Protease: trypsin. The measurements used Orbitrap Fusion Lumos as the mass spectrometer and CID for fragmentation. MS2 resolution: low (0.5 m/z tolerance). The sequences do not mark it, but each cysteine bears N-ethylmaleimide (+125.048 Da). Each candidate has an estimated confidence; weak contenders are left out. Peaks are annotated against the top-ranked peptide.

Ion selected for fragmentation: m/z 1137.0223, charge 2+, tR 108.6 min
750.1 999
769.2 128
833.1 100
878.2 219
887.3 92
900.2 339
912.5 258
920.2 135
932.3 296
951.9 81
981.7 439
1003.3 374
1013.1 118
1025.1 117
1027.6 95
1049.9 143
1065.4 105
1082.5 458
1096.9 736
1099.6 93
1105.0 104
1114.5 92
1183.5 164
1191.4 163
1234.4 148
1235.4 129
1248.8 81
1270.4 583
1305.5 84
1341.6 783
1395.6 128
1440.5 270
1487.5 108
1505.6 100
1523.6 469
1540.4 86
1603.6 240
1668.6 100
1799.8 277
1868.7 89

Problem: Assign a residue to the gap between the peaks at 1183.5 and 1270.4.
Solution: Gap 86.9: serine (S), residue mass 87.0.

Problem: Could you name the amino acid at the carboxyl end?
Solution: It is arginine (R).

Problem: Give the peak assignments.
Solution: 750.1 is y5 | 878.2 is y6 | 1025.1 is y7 | 1082.5 is y8 | 1183.5 is y9 | 1270.4 is y10 | 1341.6 is y11 | 1440.5 is y12 | 1603.6 is y13 | 1799.8 is y15 | 900.2 is y15(2+) | 981.7 is y16(2+) | 833.1 is b6 | 932.3 is b7 | 1003.3 is b8 | 1191.4 is b10 | 1395.6 is b12 | 1523.6 is b13 | 1065.4 is y8-NH3 | 1505.6 is b13-H2O

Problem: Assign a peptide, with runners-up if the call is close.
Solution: FYYPVYVASTGFQPSCYR 0.99

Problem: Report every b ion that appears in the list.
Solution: b6, b7, b8, b10, b12 and b13.

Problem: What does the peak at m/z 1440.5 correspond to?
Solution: m/z 1440.5 is due to y12, that is, the last 12 residues (VASTGFQPSCYR), charge 1+.